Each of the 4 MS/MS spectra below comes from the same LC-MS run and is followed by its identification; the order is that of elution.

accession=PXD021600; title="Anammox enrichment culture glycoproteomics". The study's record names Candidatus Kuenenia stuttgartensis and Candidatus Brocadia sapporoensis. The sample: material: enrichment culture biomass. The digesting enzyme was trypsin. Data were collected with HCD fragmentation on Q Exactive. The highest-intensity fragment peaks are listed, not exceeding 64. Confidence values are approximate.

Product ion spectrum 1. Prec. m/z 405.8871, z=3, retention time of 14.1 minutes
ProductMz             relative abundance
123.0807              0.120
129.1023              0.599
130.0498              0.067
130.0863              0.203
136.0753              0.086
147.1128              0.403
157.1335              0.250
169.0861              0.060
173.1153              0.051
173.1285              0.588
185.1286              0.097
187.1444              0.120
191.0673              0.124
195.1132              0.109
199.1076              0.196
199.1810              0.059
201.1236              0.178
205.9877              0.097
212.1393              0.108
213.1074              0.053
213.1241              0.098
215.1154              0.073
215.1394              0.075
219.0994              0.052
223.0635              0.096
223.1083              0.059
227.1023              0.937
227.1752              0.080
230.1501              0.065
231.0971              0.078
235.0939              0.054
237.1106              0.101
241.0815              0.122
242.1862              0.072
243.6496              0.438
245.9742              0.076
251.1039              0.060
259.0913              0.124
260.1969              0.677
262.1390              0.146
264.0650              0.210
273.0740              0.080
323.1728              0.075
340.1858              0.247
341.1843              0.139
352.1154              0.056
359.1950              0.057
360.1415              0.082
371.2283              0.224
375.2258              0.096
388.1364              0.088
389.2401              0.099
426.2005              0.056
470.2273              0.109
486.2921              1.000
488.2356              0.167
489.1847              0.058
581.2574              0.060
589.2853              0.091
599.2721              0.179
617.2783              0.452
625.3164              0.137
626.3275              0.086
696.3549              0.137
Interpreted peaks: {"147.1128": "y1", "260.1969": "y2", "389.2401": "y3", "486.2921": "y4", "243.6496": "y4++", "230.1501": "b2", "359.1950": "b3", "488.2356": "b4", "617.2783": "b5", "129.1023": "y1-H2O", "130.0863": "y1-NH3", "242.1862": "y2-H2O", "371.2283": "y3-H2O", "212.1393": "b2-H2O", "213.1241": "b2-NH3", "341.1843": "b3-H2O", "470.2273": "b4-H2O", "599.2721": "b5-H2O", "589.2853": "a5", "199.1076": "internal PE-CO", "227.1023": "internal PE", "231.0971": "internal TE", "241.0815": "internal EE-H2O", "259.0913": "internal EE", "340.1858": "internal ELP", "360.1415": "internal TEE", "388.1364": "internal EEE", "489.1847": "internal TEEE"}
Best match: KTEEELPEIK - 99%
Elemental formula: C53H90N12O20 | Error: +0.0 ppm | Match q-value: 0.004 | Protein's organism: Candidatus Brocadia | Observed mass: 1214.639 Da

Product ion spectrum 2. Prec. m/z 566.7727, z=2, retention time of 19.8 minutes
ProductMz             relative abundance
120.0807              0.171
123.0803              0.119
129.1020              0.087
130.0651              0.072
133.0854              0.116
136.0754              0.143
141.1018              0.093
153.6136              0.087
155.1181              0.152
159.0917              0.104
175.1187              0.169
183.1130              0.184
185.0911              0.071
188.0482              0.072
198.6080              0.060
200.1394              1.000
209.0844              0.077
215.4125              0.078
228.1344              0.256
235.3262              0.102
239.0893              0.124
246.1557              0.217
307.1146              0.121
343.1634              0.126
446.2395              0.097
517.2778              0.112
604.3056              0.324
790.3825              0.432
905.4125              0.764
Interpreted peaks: {"175.1187": "y1", "246.1557": "y2", "446.2395": "y4", "517.2778": "y5", "604.3056": "y6", "790.3825": "y7", "905.4125": "y8", "228.1344": "b2", "343.1634": "b3", "200.1394": "a2", "159.0917": "Imm-W"}
Best match: NIDWSAAEAR - 98%
Elemental formula: C48H73N15O17 | Error: -0.0 ppm | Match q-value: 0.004 | Protein's organism: Candidatus Brocadia | Observed mass: 1131.531 Da

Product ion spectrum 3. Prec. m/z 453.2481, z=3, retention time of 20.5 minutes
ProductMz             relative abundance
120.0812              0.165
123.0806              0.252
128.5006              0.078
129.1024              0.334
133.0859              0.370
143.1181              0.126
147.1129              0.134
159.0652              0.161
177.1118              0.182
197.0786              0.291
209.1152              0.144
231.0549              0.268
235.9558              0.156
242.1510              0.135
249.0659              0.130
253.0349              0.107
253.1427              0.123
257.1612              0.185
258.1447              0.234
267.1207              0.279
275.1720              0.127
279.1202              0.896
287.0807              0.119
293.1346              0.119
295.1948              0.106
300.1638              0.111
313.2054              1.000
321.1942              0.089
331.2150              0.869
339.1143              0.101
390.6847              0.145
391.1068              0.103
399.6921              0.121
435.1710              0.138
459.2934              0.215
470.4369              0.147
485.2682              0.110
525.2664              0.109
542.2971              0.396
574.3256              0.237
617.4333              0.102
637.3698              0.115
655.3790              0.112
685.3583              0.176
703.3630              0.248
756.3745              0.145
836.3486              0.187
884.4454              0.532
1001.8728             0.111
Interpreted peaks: {"147.1129": "y1", "275.1720": "y2", "459.2934": "y4", "574.3256": "y5", "703.3630": "y6", "485.2682": "b4", "542.2971": "b5", "655.3790": "b6", "129.1024": "y1-H2O", "257.1612": "y2-H2O", "258.1447": "y2-NH3", "685.3583": "y6-H2O", "525.2664": "b5-NH3", "637.3698": "b6-H2O"}
Best match: NKLEGLEDALQK - 98%
Elemental formula: C58H100N16O21 | Error: -1.8 ppm | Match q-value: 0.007 | Observed mass: 1356.722 Da

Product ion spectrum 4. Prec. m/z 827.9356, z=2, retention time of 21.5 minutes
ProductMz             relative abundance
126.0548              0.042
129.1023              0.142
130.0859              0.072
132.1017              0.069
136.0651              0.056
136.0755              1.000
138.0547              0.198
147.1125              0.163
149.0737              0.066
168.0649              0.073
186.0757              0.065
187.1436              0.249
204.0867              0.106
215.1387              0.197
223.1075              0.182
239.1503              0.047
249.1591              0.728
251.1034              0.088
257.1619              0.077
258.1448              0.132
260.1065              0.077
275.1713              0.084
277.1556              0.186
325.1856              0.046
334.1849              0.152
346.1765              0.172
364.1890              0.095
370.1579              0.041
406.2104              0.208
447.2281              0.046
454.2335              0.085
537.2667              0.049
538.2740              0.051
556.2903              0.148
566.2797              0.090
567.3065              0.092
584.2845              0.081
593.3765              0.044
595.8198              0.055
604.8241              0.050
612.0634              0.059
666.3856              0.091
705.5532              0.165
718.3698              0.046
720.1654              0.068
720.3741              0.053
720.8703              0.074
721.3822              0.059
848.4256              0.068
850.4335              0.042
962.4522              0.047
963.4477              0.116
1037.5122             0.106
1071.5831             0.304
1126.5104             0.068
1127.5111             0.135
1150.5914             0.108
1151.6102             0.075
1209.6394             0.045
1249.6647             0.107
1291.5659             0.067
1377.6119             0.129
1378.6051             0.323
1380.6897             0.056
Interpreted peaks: {"147.1125": "y1", "275.1713": "y2", "406.2104": "y3", "1071.5831": "y9", "604.8241": "y10++", "720.8703": "y12++", "215.1387": "b2", "346.1765": "b3", "447.2281": "b4", "584.2845": "b5", "1037.5122": "b9", "1150.5914": "b10", "1249.6647": "b11", "1380.6897": "b12", "129.1023": "y1-H2O", "130.0859": "y1-NH3", "257.1619": "y2-H2O", "258.1448": "y2-NH3", "595.8198": "y10-H2O++", "566.2797": "b5-H2O", "187.1436": "a2", "556.2903": "a5", "325.1856": "internal PVQ", "334.1849": "internal HPV", "666.3856": "internal PVQELV"}
Best match: TIMTHPVQELVMQK - 99%
Elemental formula: C72H123N19O21S2 | Error: -1.0 ppm | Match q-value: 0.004 | Protein's organism: Candidatus Brocadia | Observed mass: 1653.857 Da